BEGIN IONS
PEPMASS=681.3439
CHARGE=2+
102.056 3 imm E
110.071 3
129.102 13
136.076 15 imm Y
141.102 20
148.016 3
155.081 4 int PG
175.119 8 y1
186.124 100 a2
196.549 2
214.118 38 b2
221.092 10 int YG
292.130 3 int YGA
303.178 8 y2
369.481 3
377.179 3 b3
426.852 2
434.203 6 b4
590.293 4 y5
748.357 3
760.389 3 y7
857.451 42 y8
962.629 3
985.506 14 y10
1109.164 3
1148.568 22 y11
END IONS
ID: [Carbamidomethyl]-GVYGAPGISAEQR
Certainty: 0.70
Precursor neutral mass: 1360.673 Da

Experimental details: The sample was taken from Cupriavidus necator H16. Experimental condition: strain: Re2058/pCB113 (derived from H16); material: promoter pull-down eluate from crude protein extract; medium: mineral salts medium with canola oil and urea; treatment: promoter DNA pull-down. The enzyme used for digestion was trypsin. Run on Q Exactive HF. The peak lists were processed by MaxQuant, which moves fragments of known charge to their 1+ m/z.